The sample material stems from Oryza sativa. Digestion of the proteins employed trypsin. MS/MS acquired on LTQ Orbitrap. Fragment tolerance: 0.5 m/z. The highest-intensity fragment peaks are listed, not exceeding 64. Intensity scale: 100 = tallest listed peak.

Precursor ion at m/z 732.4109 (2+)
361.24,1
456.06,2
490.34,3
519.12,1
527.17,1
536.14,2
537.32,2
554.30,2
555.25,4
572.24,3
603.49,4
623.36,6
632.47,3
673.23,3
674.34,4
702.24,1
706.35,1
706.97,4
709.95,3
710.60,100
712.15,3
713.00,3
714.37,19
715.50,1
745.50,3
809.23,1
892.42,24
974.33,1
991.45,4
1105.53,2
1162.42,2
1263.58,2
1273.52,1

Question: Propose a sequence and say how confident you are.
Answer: {"LSTGNVFAALETLK": "secure, 99%"}

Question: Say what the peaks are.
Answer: 892.42 = y8, 623.36 = y12-H2O^2, 555.25 = b6-NH3, 603.49 = y5, 674.34 = y6, 991.45 = y9, 490.34 = y4, 632.47 = y12^2, 745.50 = y7, 572.24 = b6, 702.24 = b7-NH3, 361.24 = y3